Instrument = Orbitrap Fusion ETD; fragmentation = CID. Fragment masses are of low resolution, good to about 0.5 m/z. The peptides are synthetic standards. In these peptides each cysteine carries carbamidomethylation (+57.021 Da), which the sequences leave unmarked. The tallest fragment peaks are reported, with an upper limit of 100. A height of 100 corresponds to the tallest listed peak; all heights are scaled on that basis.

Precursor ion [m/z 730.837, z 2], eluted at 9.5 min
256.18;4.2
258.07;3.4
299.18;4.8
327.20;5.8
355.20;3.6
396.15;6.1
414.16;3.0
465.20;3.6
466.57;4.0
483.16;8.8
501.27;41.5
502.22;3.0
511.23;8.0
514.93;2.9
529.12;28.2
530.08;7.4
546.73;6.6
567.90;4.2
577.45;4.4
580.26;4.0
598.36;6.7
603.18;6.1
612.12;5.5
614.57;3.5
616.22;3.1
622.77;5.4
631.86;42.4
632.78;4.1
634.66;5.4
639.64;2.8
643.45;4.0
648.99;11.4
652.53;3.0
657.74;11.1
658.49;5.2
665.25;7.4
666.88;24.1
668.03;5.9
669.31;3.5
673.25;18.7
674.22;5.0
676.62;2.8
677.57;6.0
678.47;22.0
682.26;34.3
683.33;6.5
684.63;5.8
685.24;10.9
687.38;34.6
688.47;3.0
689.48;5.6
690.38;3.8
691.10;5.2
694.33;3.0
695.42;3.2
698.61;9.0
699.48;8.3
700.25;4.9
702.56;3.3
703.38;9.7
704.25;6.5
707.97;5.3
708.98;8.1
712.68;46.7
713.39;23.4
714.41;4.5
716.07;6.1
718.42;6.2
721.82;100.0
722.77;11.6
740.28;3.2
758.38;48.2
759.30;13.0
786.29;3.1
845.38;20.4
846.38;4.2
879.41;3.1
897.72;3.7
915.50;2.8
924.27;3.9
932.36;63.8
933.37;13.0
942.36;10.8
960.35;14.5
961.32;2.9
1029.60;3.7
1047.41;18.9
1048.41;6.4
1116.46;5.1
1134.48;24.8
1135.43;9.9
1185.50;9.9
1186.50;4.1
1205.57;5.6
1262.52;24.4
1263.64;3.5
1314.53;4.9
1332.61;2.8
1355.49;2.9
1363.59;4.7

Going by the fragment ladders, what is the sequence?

The precursor at m/z 730.837, charge 2+, has a neutral mass of 1459.659 Da.

y series, C-terminal end first, starting from the mass of water plus a proton (19.018):
y(n) 501.27: +482.25 = an unresolved gap
y(n) 758.38: +257.11 = possibly A + W, or C(+57.02) + P, or E + K/Q, or R + T
y(n) 845.38: +87.00 = S
y(n) 932.36: +86.98 = S
y(n) 1047.41: +115.05 = D
y(n) 1134.48: +87.07 = S
y(n) 1205.57: +71.09 = A
y(n) 1262.52: +56.95 = G
y(n) 1363.59: +101.07 = T
Last y -> MH+ (whole peptide): 97.08 = P

b ladder, read from the N-terminal end, beginning with a proton (1.007):
b(n) 256.18: +255.17 = possibly R + V
b(n) 327.20: +71.02 = A
b(n) 414.16: +86.96 = S
b(n) 529.12: +114.96 = D
b(n) 616.22: +87.10 = S
b(n) 703.38: +87.16 = S
b(n) 960.35: +256.97 = possibly A + W, or C(+57.02) + P, or E + K/Q, or R + T
b(n) 1185.50: +225.15 = possibly K/Q + P
b(n) 1314.53: +129.03 = E
Between the last b ion and the whole peptide (MH+ - H2O): 128.13 = K/Q

That gives PTGASDSS[gap 256.97][gap 225.15]E(K/Q); these steps do not settle the rest.

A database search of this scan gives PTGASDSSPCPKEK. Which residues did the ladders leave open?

256.97 = PC(+57.02) (calculated 257.083)
225.15 = PK (calculated 225.148)
Calculated mass 1459.661 Da; observed 1459.659 Da.

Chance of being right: 99%
Explained peaks: {"256.18": "b(3)", "258.07": "y(2)-H2O", "299.18": "a(4)", "327.20": "b(4)", "396.15": "b(5)-H2O", "414.16": "b(5)", "483.16": "y(4)-H2O", "501.27": "y(4)", "502.22": "y(4) iso1", "511.23": "b(6)-H2O", "529.12": "b(6)", "530.08": "b(6) iso1", "616.22": "b(7)", "631.86": "y(12)^2", "657.74": "b(13)^2", "673.25": "y(13)-H2O^2", "682.26": "y(13)^2", "685.24": "b(8)-H2O", "703.38": "b(8)", "721.82": "p-H2O^2", "758.38": "y(6)", "759.30": "y(6) iso1", "845.38": "y(7)", "846.38": "y(7) iso1", "932.36": "y(8)", "933.37": "y(8) iso1", "942.36": "b(10)-H2O", "960.35": "b(10)", "961.32": "b(10) iso1", "1047.41": "y(9)", "1048.41": "y(9) iso1", "1116.46": "y(10)-H2O", "1134.48": "y(10)", "1135.43": "y(10) iso1", "1185.50": "b(12)", "1186.50": "b(12) iso1", "1205.57": "y(11)", "1262.52": "y(12)", "1263.64": "y(12) iso1", "1314.53": "b(13)", "1363.59": "y(13)"}